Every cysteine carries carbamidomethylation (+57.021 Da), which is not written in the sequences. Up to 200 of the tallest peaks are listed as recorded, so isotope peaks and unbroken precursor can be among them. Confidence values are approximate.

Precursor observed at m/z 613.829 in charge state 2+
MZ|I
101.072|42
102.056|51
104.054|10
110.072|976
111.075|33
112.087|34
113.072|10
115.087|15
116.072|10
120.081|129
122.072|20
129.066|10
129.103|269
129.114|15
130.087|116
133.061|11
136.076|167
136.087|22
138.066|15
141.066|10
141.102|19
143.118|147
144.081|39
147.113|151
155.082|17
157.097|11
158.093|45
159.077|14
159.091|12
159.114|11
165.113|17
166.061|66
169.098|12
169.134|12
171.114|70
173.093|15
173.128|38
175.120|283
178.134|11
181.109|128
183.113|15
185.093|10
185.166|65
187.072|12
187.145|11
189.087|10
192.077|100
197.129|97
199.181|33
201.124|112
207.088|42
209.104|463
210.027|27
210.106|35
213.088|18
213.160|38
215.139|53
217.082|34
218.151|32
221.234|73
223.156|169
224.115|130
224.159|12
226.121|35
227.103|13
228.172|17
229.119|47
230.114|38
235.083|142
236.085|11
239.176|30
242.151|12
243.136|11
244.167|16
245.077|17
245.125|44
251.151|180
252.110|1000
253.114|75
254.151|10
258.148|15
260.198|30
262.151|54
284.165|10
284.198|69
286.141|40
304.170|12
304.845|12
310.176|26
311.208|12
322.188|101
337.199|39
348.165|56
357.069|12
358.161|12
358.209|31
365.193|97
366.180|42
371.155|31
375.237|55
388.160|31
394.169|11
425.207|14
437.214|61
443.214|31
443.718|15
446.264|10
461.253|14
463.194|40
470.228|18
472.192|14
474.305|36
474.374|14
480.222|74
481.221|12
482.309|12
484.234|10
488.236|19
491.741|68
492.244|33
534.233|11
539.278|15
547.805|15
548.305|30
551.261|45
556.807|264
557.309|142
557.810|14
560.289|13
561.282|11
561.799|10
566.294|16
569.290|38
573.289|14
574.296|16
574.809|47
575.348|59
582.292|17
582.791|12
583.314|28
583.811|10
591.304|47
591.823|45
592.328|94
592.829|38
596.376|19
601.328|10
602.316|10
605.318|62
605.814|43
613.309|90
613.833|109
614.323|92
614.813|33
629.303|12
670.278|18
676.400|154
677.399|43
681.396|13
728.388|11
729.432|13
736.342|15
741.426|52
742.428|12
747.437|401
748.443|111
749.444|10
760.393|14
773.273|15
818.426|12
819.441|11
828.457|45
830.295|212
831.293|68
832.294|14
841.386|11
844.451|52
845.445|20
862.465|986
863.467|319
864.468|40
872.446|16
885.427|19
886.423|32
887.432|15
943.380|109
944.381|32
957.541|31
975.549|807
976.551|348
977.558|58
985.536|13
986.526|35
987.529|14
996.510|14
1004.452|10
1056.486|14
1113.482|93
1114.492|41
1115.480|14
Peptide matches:
#1 (carb)-AHLDATTVLSR 0.99
Modified residues: carbamylation on the N-terminus | Theoretical neutral mass: 1225.6415 Da | Matched intensity: 59% | Backbone bonds with an ion: 10 of 10 | Protein match: ATP synthase F(1) complex subunit beta, mitochondrial (ATP5F1B, P06576) | Measured neutral mass: 1225.643 Da | Order taken from the database: none
Peaks accounted for:
  175.12 y1 +R
  262.15 y2 +S
  375.24 y3 +L
  474.31 y4 +V
  575.35 y5 +T
  676.40 y6 +T
  747.44 y7 +A
  862.47 y8 +D
  975.55 y9 +L
  556.81 y10(2+) +H
  252.11 b2 +(carb)-AH
  365.19 b3 +L
  480.22 b4 +D
  551.26 b5 +A
  158.09 y1-17
  245.13 y2-17
  358.21 y3-17
  729.43 y7-18
  844.45 y8-18
  957.54 y9-18
  547.81 y10-18(2+)
  224.12 a2
  337.20 a3
  605.32 parent-17(2+)
  613.83 parent(2+)
  155.08 int. AT-18
  159.08 int. DA-28
  173.09 int. AT
  173.13 int. TV-28
  183.11 int. TV-18
  185.17 int. VL-28
  187.07 int. DA
  201.12 int. TV
  213.16 int. VL
  223.16 int. HL-28
  229.12 int. LD
  251.15 int. HL
  366.18 int. HLD
  437.21 int. HLDA
  110.07 Imm-H
  112.09 Imm-R-17
  129.11 Imm-R
  111.08 Imm-H isotope
  224.16 int. HL-28 isotope
  253.11 b2 isotope
  481.22 b4 isotope
  557.31 y10(2+) isotope
  557.81 y10(2+) 2nd isotope
  677.40 y6 isotope
  748.44 y7 isotope
  749.44 y7 2nd isotope
  863.47 y8 isotope
  864.47 y8 2nd isotope
  976.55 y9 isotope
  977.56 y9 2nd isotope

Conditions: Material from Homo sapiens was analysed. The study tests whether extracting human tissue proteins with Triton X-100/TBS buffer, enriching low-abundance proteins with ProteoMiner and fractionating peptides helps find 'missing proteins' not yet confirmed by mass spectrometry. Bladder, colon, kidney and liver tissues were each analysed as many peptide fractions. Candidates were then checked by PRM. Recorded for this sample: material: liver tissue; method: LC-MS/MS, Q Exactive HF. Tandem mass spectra were obtained by HCD.